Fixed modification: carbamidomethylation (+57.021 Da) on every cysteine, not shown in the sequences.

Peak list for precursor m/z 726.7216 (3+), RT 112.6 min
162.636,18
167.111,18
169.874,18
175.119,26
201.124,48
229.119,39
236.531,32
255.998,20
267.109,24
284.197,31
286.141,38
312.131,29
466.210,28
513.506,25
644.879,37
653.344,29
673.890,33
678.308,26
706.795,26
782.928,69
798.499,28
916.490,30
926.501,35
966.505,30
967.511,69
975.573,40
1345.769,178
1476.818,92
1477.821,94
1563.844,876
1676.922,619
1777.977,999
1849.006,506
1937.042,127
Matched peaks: 175.119: y1, 201.124: internal LS, 312.131: b5-H2O, 644.879: y12^2, 916.490: y18-NH3^2, 1345.769: y13, 1476.818: y14, 1477.821: y14 isotope, 1563.844: y15, 1676.922: y16, 1777.977: y17, 1849.006: y18
Top hit: AGGGSATLSMGQAAARFGLSLVR
Confidence: 90%
Alternatives: n/a
PTMs: none
Matched intensity: 82%
Cleavages seen: 8 of 22
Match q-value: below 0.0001
Measured neutral mass: 2177.143 Da
Residues the ladder does not order: A1-S5, Q12-V22

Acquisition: The biological material was derived from Salmonella enterica subsp. enterica serovar Typhimurium str. 14028S. Recorded for this sample: strain: 14028s (NCTC 12023); genotype: wild type; material: whole cell lysate; treatment: growth temperature 20 °C; medium: LB medium. Proteolysis: trypsin. The instrument used was Q Exactive.